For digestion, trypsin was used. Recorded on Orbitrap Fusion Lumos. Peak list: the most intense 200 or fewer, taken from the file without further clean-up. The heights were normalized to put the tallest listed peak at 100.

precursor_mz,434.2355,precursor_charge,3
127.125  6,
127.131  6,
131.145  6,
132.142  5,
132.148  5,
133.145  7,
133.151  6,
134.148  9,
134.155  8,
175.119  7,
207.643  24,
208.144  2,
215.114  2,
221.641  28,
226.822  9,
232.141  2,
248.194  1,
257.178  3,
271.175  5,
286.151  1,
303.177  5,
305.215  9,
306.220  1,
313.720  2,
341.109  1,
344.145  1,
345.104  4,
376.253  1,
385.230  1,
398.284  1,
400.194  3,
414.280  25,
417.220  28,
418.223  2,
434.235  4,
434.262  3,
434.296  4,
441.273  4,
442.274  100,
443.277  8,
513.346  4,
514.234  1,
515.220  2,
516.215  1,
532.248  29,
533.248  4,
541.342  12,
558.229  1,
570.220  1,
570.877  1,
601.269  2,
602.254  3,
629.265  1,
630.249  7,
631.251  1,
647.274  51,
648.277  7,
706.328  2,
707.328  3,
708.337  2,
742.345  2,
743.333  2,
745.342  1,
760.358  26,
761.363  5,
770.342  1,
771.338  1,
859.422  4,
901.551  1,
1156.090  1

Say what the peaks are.
m/z 175.119: y1 +R
m/z 232.141: y2 +G
m/z 303.177: y3 +A
m/z 417.220: y4 +N
m/z 532.248: y5 +D
m/z 647.274: y6 +N[+0.9840]
m/z 760.358: y7 +L
m/z 859.422: y8 +V
m/z 442.274: b1 +[+304.2071]-H
m/z 221.641: b1(2+)
m/z 541.342: b2 +V
m/z 271.175: b2(2+)
m/z 385.230: b4(2+) +LN[+0.9840]
m/z 215.114: y2-NH3
m/z 286.151: y3-NH3
m/z 400.194: y4-NH3
m/z 514.234: y5-H2O
m/z 515.220: y5-NH3
m/z 629.265: y6-H2O
m/z 630.249: y6-NH3
m/z 742.345: y7-H2O
m/z 743.333: y7-NH3
m/z 414.280: a1
m/z 513.346: a2
m/z 434.235: prec(3+)
m/z 344.145: internal-LN[+0.9840]D
m/z 345.104: internal-N[+0.9840]DN
m/z 305.215: intact tag
m/z 127.125: reporter
m/z 127.131: reporter
m/z 131.145: reporter
m/z 132.142: reporter
m/z 132.148: reporter
m/z 133.145: reporter
m/z 133.151: reporter
m/z 134.148: reporter
m/z 134.155: reporter
m/z 306.220: intact tag isotope
m/z 418.223: y4 isotope
m/z 443.277: b1 isotope
m/z 533.248: y5 isotope
m/z 631.251: y6-NH3 isotope
m/z 648.277: y6 isotope
m/z 761.363: y7 isotope

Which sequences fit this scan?
1. [+304.2071]-HVLN[+0.9840]DNAGR | high

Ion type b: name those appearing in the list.
b1, b2 and b4.